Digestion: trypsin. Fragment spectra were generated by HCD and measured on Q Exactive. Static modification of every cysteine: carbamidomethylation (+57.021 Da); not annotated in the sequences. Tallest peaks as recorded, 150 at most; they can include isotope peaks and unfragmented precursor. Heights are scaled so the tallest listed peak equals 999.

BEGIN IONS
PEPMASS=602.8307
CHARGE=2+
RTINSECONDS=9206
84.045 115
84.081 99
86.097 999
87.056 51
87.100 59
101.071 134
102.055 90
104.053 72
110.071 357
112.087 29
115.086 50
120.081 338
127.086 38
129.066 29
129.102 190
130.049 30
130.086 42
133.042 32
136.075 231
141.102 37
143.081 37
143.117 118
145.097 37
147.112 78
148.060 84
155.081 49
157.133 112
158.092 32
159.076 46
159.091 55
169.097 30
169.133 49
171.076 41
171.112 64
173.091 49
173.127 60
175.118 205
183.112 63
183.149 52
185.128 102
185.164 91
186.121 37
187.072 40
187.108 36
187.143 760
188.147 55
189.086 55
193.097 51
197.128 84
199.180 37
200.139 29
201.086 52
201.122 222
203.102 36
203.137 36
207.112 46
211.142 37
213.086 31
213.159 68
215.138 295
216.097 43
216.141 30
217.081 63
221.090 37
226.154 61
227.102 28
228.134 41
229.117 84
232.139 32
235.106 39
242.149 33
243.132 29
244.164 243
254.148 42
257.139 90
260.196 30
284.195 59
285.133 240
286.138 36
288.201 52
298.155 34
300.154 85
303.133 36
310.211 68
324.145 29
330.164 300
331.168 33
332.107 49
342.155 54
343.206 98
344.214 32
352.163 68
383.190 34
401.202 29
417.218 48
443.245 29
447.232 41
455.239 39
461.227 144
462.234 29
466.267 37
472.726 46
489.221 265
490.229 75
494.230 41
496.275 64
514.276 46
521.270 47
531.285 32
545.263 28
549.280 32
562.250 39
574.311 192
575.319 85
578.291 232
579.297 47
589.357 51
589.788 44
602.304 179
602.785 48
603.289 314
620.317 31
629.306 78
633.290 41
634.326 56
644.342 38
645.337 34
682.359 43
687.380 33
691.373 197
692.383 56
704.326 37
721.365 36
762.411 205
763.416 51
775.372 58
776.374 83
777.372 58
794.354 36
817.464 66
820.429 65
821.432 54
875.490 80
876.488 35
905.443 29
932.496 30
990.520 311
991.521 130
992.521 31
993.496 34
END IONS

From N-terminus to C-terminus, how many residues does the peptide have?
The peptide is 12 residues long.

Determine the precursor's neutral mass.
(m/z − 1.00728) × 2 = 1203.647 Da.

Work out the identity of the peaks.
mz,ion
84.081,Imm-K-NH3
86.097,Imm-L/I
87.100,Imm-L/I M+1
129.102,y1-H2O
130.086,y1-NH3
136.075,Imm-Y
147.112,y1
187.143,a2
188.147,a2 M+1
197.128,b2-H2O
215.138,b2
216.141,b2 M+1
226.154,y2-H2O
228.134,internal LGG
242.149,internal ALG
244.164,y2
300.154,internal DLA
330.164,b3
331.168,b3 M+1
443.245,b4
496.275,b5-H2O
521.270,y5
578.291,y6
579.297,y6 M+1
691.373,y7
762.411,y8
763.416,y8 M+1
875.490,y9
876.488,y9 M+1
990.520,y10
991.521,y10 M+1
992.521,y10 M+2

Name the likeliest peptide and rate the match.
TLDLALGGGYPK
Posterior probability: 99%

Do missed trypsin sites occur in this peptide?
None.

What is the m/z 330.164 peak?
The signal at m/z 330.164 corresponds to b3, namely the first 3 residues (TLD), charge 1+.